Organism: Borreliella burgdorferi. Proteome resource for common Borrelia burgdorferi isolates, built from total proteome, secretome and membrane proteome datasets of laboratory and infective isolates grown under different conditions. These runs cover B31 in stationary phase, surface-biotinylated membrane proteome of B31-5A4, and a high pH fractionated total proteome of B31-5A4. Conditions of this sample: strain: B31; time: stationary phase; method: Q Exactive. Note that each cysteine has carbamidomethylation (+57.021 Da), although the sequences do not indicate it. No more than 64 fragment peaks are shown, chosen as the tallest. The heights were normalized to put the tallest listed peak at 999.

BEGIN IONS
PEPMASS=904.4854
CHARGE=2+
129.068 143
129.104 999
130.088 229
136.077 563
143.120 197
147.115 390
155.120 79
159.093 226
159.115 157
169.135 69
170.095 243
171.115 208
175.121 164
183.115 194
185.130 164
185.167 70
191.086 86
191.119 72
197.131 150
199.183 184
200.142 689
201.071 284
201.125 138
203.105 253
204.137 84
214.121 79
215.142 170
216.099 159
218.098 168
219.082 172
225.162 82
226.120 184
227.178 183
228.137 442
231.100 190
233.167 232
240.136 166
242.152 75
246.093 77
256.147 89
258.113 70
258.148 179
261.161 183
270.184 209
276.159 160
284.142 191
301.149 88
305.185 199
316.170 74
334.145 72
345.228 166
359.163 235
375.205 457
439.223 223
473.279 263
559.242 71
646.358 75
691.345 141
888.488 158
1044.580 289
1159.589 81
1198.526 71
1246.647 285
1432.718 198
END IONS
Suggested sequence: no reliable match